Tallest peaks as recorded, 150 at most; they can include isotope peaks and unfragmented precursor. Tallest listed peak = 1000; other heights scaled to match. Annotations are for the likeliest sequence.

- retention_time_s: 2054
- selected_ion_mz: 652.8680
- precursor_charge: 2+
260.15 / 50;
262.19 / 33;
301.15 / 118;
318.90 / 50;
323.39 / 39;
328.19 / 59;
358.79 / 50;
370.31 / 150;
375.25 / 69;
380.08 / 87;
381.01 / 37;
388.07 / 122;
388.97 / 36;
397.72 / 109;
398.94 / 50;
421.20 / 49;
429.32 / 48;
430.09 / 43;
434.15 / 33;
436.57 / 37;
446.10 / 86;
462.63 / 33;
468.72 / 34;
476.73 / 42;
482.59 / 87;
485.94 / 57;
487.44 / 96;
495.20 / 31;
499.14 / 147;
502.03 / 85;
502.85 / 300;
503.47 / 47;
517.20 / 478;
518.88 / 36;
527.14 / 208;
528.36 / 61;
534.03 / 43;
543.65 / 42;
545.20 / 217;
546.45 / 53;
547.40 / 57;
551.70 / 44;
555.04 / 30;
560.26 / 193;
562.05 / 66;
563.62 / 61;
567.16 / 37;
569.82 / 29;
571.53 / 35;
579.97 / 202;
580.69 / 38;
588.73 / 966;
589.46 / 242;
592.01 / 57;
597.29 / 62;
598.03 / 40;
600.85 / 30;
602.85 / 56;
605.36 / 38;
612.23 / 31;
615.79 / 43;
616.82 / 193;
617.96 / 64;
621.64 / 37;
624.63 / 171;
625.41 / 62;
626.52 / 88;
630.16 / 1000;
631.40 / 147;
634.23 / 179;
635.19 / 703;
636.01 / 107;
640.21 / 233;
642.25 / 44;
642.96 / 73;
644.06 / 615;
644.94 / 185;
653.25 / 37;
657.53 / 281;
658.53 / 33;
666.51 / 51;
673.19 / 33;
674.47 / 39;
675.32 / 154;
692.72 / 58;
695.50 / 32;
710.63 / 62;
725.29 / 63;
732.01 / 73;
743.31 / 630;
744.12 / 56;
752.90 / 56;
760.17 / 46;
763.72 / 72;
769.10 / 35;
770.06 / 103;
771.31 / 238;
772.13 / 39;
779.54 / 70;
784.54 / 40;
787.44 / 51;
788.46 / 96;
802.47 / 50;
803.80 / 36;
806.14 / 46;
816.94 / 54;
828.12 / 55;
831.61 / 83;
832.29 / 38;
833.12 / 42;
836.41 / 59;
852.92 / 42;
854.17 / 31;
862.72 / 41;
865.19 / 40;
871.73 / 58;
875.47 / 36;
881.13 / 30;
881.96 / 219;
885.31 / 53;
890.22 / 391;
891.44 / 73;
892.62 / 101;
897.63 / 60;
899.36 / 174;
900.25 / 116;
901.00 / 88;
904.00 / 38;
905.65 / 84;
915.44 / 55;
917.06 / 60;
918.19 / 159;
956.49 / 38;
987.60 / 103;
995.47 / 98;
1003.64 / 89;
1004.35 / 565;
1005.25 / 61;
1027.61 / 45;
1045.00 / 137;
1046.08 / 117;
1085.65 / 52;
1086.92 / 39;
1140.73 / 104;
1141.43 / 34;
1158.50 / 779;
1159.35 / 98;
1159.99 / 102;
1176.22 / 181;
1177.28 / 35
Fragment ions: y3 = 388.07, y4 = 517.20, y5 = 630.16, y6 = 743.31, y7 = 890.22, y8 = 1004.35, y8(2+) = 502.85, y9(2+) = 560.26, y10(2+) = 588.73, b6 = 562.05, b11 = 1158.50, y4-H2O = 499.14, y6-H2O = 725.29, b8-H2O = 770.06, prec-H2O(2+) = 644.06, y3 13C = 388.97, y6 13C = 744.12, y8 13C = 1005.25, b11 13C = 1159.35
Rank 1: GAGDNFILEKLK [near certain, 99%]
Modified residues: none
Calculated mass: 1303.7136 Da
Cleavages seen: 9 of 11
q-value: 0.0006
Source protein: GTPase Era (era, A0A2T5IKB9)
Protein's organism: Trichococcus patagoniensis

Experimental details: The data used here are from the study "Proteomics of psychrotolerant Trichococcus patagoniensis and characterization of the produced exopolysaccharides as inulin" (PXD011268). The sample is from Trichococcus patagoniensis. The sample: strain: DSM 18806T; material: cells; treatment: growth at 0 °C; extract: French press lysate, in-gel tryptic digest; fraction: gel slice c. The proteins had been digested by trypsin. Tandem mass spectra were obtained on LTQ Orbitrap by means of CID fragmentation. Expect fragment mass errors of up to 0.5 m/z.